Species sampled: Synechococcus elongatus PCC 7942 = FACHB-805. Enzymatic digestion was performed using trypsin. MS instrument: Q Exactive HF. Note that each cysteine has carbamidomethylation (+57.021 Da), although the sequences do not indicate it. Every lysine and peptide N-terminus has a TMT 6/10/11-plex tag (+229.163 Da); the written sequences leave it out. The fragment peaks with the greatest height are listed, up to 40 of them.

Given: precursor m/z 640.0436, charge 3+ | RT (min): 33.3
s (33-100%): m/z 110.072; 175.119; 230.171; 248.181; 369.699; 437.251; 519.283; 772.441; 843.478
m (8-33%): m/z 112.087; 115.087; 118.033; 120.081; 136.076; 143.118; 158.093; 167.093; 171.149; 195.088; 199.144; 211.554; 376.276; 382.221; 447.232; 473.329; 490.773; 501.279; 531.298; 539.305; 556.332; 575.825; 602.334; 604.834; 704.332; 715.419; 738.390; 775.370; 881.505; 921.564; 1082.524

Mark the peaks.
110.072: immonium H
112.087: immonium R-NH3
158.093: y1-NH3
167.093: internal HG-CO
175.119: y1
195.088: internal HG
230.171: intact tag
382.221: internal PQR
490.773: b8²⁺
519.283: b9²⁺
531.298: b3
539.305: y4-NH3
556.332: y4
575.825: b10²⁺
602.334: b4
715.419: b5
772.441: b6
843.478: b7
921.564: y8-NH3

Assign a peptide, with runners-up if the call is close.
{"TAEALGAHGLVIPQRR": 0.99}

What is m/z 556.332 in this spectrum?
What appears at m/z 556.332 is y4, namely the last 4 residues (PQRR), charge 1+.